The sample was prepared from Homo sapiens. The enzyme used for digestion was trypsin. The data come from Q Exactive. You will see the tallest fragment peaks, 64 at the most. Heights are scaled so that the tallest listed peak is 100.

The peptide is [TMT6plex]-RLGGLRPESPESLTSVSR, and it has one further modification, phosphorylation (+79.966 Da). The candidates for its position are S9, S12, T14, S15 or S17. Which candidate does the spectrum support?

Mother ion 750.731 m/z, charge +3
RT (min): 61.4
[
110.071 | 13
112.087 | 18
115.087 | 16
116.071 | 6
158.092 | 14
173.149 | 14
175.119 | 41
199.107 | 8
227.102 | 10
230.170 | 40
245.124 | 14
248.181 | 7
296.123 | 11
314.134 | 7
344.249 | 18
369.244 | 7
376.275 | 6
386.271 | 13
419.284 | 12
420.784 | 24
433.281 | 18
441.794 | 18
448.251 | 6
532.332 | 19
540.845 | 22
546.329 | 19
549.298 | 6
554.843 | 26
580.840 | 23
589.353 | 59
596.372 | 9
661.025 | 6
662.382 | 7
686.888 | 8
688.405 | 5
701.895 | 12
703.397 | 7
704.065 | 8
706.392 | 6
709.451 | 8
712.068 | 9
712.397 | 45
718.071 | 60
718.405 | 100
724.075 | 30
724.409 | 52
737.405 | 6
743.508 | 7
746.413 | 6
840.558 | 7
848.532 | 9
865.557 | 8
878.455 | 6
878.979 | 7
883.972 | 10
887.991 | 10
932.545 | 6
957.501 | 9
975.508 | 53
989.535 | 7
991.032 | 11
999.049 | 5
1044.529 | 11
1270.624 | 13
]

Ion(s) y8 at 878.455 and y9 at 975.508: match for S9, no match for S12. A modification at S9 accounts for y5 at 549.298, y6 at 662.382 and y9 at 975.508, whereas one at T14 does not. With the modification on S9 there is a fit to y4 at 448.251, y6 at 662.382 and y9 at 975.508; with it on S15 there is not. It sits on S9: [TMT6plex]-RLGGLRPES[Phospho]PESLTSVSR.

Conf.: 0.99
Explained peaks: 112.087 [R-NH3 immonium], 158.092 [y1-NH3], 175.119 [y1], 199.107 [PE-CO internal], 227.102 [PE internal], 230.170 [intact tag], 245.124 [y2-NH3], 296.123 [PES-H2O internal], 314.134 [PES internal], 386.271 [b1], 433.281 [b6-NH3 2+], 441.794 [b6 2+], 448.251 [y4], 546.329 [b8-NH3 2+], 549.298 [y5], 554.843 [b8 2+], 589.353 [b9-H3PO4 2+], 596.372 [b4-NH3], 662.382 [y6], 709.451 [b5-NH3], 718.071 [p-H3PO4 3+], 718.405 [p-H3PO4 3+ M+1], 865.557 [b6-NH3], 878.455 [y8], 883.972 [y17-H3PO4 2+], 957.501 [y9-H2O], 975.508 [y9], 1044.529 [y10-H3PO4], 1270.624 [y12-H3PO4]